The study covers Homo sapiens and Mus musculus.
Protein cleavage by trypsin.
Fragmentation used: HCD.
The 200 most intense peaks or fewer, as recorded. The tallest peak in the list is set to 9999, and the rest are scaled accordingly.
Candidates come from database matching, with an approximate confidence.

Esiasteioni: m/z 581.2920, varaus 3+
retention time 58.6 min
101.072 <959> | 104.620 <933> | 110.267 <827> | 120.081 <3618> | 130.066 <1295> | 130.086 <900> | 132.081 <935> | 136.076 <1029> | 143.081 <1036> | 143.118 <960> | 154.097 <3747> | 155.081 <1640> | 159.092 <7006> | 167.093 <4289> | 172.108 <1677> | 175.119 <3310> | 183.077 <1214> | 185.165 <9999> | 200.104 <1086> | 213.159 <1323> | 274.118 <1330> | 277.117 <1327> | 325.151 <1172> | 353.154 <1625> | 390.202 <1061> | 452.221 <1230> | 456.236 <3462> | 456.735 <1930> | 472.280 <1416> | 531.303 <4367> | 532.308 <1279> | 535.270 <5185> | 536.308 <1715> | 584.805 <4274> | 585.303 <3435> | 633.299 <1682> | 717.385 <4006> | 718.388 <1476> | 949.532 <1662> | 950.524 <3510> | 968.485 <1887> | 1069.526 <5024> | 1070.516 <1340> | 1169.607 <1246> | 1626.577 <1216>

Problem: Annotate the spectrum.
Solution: a1 101.072, imm. W 159.092, a2 172.108, y1 175.119, b2-NH3 183.077, b2 200.104, int SW 274.118, int TGH[Carbamidomethyl] 353.154, y6²⁺ 456.236, y6²⁺ 13C 456.735, y4 531.303, y4 13C 532.308, y8²⁺ 535.270, y9²⁺ 584.805, y9²⁺ 13C 585.303, y5 717.385, y5 13C 718.388, y7 968.485, y8 1069.526

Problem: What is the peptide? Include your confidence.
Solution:
1. QATSWVTGH[Carbamidomethyl]WWGLR [90%]

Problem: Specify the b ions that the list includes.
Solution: b2.

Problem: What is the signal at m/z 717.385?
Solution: The ion y5 accounts for m/z 717.385: the last 5 residues (WWGLR), charge 1+.